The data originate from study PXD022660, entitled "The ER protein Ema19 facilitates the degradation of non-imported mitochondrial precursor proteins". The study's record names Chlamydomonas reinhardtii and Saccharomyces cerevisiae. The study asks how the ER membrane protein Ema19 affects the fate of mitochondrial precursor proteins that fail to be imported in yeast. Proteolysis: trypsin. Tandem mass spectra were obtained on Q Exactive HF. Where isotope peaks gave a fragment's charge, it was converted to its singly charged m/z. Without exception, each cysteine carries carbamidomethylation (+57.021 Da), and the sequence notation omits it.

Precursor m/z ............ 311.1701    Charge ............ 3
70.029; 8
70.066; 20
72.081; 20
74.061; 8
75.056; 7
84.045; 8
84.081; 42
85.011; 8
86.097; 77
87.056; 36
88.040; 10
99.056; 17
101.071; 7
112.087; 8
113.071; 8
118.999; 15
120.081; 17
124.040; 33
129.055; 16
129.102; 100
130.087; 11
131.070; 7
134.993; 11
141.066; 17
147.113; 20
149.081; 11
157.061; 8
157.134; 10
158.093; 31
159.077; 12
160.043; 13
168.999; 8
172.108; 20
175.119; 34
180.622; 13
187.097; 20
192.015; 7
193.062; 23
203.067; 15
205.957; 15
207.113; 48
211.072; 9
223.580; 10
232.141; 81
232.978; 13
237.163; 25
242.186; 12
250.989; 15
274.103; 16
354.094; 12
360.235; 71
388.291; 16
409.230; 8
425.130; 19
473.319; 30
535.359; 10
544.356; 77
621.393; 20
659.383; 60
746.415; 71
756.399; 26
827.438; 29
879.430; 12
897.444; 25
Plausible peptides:
1. NASDALKGR: 99%
Modifications: none
Elemental formula: C37H66N14O14
Monoisotopic mass: 930.4883 Da
Explained intensity: 51%
Bonds covered: 8 of 8
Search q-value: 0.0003
Protein match: Small ribosomal subunit protein eS1B (RPS1B, P23248)
Location: 56-64
Taxon: Saccharomyces cerevisiae
Residues whose order the peaks leave open: none
Annotated peaks: 84.081 -> imm. K-NH3; 86.097 -> imm. L/I; 87.056 -> a1; 88.040 -> imm. D; 112.087 -> imm. R-NH3; 141.066 -> internal AS-H2O; 158.093 -> a2; 159.077 -> internal AS; 172.108 -> y3-NH3^2+; 175.119 -> y1; 180.622 -> y3^2+; 203.067 -> internal SD; 232.141 -> y2; 237.163 -> y4^2+; 242.186 -> internal LK; 274.103 -> internal ASD; 360.235 -> y3; 409.230 -> y8^2+; 473.319 -> y4; 544.356 -> y5; 659.383 -> y6; 746.415 -> y7